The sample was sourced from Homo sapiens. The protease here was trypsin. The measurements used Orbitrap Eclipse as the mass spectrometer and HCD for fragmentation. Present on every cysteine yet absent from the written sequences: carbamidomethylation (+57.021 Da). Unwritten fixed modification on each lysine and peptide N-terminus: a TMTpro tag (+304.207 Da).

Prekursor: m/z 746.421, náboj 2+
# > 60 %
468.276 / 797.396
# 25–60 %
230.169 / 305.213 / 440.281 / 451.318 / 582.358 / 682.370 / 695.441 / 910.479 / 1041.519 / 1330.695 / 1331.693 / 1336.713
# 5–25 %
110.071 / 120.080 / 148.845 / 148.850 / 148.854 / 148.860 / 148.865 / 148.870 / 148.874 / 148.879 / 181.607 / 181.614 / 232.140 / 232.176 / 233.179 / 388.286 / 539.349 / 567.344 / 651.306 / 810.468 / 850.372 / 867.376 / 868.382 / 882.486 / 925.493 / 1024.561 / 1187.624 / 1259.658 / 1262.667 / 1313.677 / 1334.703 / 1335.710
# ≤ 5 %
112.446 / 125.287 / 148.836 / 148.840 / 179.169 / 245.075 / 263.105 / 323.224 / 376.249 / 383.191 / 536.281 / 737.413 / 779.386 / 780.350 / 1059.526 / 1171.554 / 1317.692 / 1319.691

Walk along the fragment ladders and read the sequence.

Neutral precursor mass: 1490.827 Da, from m/z 746.421 at charge 2+.

y series, reading in from the C-terminus, initial value water plus a proton (19.018):
y1 451.318: +432.300 = K(+304.21)
y2 582.358: +131.040 = M
y3 695.441: +113.083 = L/I
y4 810.468: +115.027 = D
y5 925.493: +115.025 = D
y6 1024.561: +99.068 = V
Last y ion to whole peptide (MH+): 467.27 = Y with the terminal +304.21

Start at 1.007 (a proton) and follow the b series from the N-terminus:
b1 468.276: +467.269 = Y with the terminal +304.21
b2 567.344: +99.068 = V
b3 682.370: +115.026 = D
b4 797.396: +115.026 = D
b5 910.479: +113.083 = L/I
b6 1041.519: +131.040 = M
Gap from the last b ion to MH+ - H2O: 432.31 = K(+304.21)

YVDDIMK matches; calculated mass 1490.830 Da. Caveat: nothing in these steps tells L from I.

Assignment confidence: 0.99
Labelled peaks: y(1) (451.318) | y(2) (582.358) | y(3) (695.441) | y(4) (810.468) | y(5) (925.493) | y(6) (1024.561) | b(1) (468.276) | b(2) (567.344) | b(3) (682.370) | b(4) (797.396) | b(5) (910.479) | b(6) (1041.519) | b(4)-H2O (779.386) | a(1) (440.281) | a(2) (539.349) | a(5) (882.486) | parent-H2O++ (737.413) | cleaved tag (305.213)